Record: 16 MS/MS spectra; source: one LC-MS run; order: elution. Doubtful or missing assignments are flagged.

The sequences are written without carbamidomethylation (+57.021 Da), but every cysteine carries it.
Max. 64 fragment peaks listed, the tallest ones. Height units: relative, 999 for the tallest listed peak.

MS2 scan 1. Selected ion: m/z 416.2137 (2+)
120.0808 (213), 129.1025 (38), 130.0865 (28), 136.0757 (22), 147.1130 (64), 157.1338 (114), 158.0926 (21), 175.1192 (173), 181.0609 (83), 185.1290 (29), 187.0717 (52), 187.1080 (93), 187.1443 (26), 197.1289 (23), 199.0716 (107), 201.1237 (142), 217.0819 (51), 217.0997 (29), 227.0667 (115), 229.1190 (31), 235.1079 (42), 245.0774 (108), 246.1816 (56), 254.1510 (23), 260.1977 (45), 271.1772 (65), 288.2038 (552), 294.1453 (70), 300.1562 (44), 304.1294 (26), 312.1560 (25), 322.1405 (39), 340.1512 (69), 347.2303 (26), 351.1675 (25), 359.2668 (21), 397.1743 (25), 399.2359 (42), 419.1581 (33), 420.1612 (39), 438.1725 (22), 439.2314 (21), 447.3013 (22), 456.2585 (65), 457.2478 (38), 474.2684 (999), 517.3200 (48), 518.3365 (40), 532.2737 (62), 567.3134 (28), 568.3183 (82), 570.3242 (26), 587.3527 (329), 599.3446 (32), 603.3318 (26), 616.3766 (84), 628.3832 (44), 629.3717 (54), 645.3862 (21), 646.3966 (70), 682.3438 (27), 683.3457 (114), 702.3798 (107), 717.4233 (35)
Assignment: EDLGEIR (0.90)
PTMs: none | Calculated mass: 830.4134 Da | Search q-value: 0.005 | Observed mass: 830.413 Da
Fragment ions: y4+ at 474.2684, y2+ at 288.2038, y5+ at 587.3527, y1+ at 175.1192, internal DL-CO at 201.1237, b2-H2O+ at 227.0667, b2+ at 245.0774, y6+ at 702.3798, b3-H2O+ at 340.1512, y2-NH3+ at 271.1772, y4-H2O+ at 456.2585, internal GE at 187.0717, a2+ at 217.0819, internal LGE at 300.1562, y3-H2O+ at 399.2359, internal DL at 229.1190, y5-NH3+ at 570.3242, b4-H2O+ at 397.1743, y1-NH3+ at 158.0926

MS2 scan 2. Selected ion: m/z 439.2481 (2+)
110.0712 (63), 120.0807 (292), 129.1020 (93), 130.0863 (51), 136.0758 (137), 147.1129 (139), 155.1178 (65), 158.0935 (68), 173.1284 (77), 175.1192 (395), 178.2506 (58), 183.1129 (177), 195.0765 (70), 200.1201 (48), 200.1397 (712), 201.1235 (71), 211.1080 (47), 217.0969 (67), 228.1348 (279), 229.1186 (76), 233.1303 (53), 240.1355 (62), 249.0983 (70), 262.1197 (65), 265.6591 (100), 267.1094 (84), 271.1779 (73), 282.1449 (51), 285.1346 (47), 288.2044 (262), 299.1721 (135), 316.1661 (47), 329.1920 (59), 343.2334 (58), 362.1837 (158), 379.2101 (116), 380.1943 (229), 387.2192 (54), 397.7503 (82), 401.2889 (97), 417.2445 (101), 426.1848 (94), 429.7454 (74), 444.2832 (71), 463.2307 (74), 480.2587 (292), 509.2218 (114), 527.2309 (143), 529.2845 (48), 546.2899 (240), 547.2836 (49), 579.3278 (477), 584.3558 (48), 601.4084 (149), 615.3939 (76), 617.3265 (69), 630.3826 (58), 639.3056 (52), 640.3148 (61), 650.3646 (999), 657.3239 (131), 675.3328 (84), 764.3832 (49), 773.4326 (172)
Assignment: NLAVTGFR (0.80) / other (0.20)
Observed mass: 876.482 Da
Fragment ions: y6+ at 650.3646, a2+ at 200.1397, y5+ at 579.3278, y1+ at 175.1192, immonium F at 120.0807, y4+ at 480.2587, b2+ at 228.1348, internal VT-H2O at 183.1129, y3-NH3+ at 362.1837, b3+ at 299.1721, y3+ at 379.2101, internal VT-CO at 173.1284, y4-NH3+ at 463.2307, a3+ at 271.1779, internal VT at 201.1235, y1-NH3+ at 158.0935, b3-NH3+ at 282.1449, b2-NH3+ at 211.1080

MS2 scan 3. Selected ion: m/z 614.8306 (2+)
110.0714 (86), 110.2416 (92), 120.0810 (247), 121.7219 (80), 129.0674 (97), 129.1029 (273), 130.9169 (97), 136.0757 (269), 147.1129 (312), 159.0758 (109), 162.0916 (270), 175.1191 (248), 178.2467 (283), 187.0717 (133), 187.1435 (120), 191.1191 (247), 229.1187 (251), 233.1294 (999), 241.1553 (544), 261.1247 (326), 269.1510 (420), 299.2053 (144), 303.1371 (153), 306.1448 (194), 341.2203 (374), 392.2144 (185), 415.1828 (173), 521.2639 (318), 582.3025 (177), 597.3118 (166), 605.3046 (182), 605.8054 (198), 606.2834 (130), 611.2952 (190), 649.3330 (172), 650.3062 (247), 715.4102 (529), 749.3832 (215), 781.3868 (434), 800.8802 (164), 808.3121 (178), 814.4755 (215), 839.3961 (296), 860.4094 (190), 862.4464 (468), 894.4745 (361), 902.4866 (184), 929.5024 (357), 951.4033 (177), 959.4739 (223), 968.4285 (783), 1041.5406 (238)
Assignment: ADLDVVNQNIK (0.90)
PTMs: none | Calculated mass: 1227.6459 Da | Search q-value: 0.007 | Observed mass: 1227.647 Da
Fragment ions: y6+ at 715.4102, y8+ at 929.5024, y1+ at 147.1129, y1-H2O+ at 129.1029, y7+ at 814.4755, b4+ at 415.1828, b2+ at 187.0717, a2+ at 159.0758

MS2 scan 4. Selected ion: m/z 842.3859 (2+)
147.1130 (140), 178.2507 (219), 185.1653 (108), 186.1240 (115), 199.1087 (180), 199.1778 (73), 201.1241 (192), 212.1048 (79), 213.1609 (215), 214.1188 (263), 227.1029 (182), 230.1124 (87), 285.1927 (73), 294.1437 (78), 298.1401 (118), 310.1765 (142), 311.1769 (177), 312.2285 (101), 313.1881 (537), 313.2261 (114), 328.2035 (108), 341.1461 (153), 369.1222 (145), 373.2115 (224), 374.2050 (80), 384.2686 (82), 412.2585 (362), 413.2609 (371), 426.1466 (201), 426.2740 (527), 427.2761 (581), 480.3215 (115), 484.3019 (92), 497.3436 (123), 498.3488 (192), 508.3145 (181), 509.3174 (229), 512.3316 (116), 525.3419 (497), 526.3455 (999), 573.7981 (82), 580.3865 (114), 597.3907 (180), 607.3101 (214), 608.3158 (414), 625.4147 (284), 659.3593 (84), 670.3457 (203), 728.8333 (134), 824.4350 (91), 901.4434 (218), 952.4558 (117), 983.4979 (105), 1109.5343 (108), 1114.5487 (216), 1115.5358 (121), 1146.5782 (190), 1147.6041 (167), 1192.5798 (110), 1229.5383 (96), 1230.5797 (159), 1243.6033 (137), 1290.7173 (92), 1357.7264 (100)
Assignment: no reliable match
Observed mass: 1682.757 Da

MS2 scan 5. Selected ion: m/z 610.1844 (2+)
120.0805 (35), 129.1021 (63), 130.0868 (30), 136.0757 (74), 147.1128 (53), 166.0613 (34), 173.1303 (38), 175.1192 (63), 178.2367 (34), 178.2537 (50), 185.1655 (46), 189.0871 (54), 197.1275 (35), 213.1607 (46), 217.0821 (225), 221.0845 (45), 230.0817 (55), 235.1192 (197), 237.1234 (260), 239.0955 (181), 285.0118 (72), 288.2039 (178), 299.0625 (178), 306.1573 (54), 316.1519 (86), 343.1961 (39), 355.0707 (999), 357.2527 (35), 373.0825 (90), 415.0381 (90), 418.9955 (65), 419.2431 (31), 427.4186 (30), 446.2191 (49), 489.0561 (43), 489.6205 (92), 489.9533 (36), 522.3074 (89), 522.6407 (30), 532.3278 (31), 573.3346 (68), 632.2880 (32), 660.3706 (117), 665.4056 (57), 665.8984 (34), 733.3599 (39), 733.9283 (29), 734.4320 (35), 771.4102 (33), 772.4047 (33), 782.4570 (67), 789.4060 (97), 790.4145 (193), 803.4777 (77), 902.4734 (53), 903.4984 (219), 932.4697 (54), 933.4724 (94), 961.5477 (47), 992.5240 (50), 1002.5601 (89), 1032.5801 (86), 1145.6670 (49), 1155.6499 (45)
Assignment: no confident match
Observed mass: 1218.354 Da

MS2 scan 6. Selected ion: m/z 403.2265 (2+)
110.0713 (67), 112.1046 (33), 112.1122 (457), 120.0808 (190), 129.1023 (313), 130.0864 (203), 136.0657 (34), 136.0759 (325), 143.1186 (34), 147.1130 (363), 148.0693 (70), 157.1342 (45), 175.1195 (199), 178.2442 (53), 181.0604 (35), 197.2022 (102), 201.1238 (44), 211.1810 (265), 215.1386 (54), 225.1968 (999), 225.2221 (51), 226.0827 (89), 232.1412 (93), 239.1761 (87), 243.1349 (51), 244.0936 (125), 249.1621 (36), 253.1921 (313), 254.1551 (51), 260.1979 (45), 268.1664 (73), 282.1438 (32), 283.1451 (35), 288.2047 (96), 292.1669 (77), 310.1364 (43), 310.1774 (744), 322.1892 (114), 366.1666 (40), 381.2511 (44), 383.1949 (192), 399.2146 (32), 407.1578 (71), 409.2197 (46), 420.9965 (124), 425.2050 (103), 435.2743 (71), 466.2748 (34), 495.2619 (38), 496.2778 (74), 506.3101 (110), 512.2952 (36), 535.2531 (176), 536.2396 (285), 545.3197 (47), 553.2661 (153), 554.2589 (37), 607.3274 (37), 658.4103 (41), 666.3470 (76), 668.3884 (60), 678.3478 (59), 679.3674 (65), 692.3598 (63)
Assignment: unidentified
Observed mass: 804.438 Da

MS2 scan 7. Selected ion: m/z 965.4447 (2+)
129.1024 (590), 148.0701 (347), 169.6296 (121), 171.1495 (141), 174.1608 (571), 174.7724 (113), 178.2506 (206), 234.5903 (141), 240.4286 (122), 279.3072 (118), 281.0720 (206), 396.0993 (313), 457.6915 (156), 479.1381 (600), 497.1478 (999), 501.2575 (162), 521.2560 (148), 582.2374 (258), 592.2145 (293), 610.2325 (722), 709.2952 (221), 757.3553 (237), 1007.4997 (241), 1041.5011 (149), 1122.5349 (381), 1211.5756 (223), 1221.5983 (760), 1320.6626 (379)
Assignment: no confident match
Observed mass: 1928.875 Da

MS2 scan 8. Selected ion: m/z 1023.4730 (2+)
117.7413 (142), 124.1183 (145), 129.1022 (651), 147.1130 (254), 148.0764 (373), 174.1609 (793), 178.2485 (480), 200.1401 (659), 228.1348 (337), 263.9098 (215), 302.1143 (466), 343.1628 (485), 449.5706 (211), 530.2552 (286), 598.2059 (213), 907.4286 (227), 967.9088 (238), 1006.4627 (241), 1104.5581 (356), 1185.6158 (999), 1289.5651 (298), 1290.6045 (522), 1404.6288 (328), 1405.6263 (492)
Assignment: unassigned
Observed mass: 2044.931 Da

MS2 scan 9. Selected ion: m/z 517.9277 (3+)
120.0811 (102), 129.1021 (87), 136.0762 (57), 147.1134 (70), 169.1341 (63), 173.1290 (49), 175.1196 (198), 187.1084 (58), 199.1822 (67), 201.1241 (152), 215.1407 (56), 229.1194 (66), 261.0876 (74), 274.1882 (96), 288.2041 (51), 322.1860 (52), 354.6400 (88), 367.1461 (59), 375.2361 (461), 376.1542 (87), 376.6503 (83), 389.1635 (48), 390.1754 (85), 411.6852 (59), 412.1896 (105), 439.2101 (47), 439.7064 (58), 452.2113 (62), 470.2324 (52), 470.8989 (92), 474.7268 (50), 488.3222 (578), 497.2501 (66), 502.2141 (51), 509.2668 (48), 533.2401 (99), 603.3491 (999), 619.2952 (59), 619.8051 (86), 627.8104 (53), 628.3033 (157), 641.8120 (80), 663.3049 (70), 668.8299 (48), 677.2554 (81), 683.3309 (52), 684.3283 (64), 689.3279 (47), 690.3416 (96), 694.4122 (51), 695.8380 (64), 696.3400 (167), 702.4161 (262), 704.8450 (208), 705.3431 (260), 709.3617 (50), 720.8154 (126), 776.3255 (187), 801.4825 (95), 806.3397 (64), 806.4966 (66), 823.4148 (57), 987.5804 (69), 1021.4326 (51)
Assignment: not identified
Observed mass: 1550.761 Da

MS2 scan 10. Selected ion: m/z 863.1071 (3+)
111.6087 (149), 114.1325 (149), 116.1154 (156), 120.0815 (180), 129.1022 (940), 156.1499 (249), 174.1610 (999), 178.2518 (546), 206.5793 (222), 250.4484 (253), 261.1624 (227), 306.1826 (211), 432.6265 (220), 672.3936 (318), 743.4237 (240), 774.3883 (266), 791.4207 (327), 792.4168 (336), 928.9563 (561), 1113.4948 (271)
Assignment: no confident match
Observed mass: 2586.299 Da

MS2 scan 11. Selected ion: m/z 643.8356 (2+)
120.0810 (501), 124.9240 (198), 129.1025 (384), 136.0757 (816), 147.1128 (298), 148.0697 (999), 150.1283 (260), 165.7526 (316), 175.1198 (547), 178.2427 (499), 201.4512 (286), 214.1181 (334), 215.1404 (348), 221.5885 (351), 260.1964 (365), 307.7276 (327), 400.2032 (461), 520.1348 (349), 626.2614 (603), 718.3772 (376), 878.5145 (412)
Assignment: no reliable match
Observed mass: 1285.657 Da

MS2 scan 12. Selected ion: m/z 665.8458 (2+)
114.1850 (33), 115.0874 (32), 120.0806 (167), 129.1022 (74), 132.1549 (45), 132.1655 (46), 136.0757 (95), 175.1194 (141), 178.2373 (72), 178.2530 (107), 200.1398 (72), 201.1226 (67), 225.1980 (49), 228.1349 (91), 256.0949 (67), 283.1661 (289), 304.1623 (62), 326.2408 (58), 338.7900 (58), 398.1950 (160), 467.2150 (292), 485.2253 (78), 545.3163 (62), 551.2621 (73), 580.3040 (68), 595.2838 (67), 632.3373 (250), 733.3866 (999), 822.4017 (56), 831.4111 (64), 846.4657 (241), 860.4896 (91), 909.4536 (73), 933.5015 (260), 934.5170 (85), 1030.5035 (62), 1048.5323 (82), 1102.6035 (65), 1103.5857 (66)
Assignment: no confident match
Observed mass: 1329.677 Da

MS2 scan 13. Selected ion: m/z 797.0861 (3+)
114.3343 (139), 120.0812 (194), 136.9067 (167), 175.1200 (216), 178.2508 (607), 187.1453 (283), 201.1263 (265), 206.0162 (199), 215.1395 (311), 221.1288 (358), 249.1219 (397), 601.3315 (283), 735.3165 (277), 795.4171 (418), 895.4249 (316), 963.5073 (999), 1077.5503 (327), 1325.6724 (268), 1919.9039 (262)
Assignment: no peptide assigned
Observed mass: 2388.236 Da

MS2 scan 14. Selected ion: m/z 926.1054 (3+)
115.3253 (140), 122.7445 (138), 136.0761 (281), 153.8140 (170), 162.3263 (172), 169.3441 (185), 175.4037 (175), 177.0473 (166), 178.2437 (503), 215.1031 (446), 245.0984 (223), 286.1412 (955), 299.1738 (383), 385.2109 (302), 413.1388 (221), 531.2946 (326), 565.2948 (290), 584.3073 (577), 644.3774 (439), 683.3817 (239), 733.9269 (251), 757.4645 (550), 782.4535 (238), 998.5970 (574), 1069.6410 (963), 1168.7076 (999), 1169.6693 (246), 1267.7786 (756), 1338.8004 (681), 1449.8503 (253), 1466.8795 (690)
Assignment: unknown
Observed mass: 2775.294 Da
Some peaks fit a peptide that may have been co-isolated: DVAVQAVVAQILLNAAQK [z=2] - b2+ at 215.1031, b3+ at 286.1412, b4+ at 385.2109, b6+ at 584.3073, y6+ at 644.3774, y9+ at 998.5970, y10+ at 1069.6410, y11+ at 1168.7076, y12+ at 1267.7786

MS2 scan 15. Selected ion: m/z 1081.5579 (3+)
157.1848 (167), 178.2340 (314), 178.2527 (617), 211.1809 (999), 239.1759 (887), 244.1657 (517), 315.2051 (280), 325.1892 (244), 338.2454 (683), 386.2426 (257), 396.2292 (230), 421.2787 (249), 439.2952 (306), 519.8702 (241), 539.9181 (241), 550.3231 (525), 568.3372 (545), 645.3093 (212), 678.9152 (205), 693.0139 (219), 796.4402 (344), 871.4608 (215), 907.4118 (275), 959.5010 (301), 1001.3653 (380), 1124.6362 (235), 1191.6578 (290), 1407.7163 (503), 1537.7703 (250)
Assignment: none found
Observed mass: 3241.652 Da

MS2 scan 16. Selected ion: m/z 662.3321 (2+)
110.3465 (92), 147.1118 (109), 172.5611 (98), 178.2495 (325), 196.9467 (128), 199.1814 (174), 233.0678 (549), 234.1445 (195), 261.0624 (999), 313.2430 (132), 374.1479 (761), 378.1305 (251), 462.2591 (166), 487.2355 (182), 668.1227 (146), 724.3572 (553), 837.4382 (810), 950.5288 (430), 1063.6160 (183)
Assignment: unassigned
Observed mass: 1322.650 Da

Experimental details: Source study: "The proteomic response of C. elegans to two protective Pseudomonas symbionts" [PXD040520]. The sample material stems from Caenorhabditis elegans. About 1,500 worms per replicate were lysed with SDS/guanidinium buffer, sonicated with glass beads, reduced, alkylated and digested by SP3. Label-free DDA HCD nanoLC-MS/MS used a 2 h gradient on a 50 cm C18 column with an Orbitrap Fusion Lumos. Recorded for this sample: material: whole body; genotype: wild type; treatment: Escherichia coli OP50 (control); time: 12 h post L4 (young adult); medium: peptone-free medium plates. The proteins had been digested by trypsin. Mass spectrometer: Orbitrap Fusion Lumos. Fragmentation method: HCD.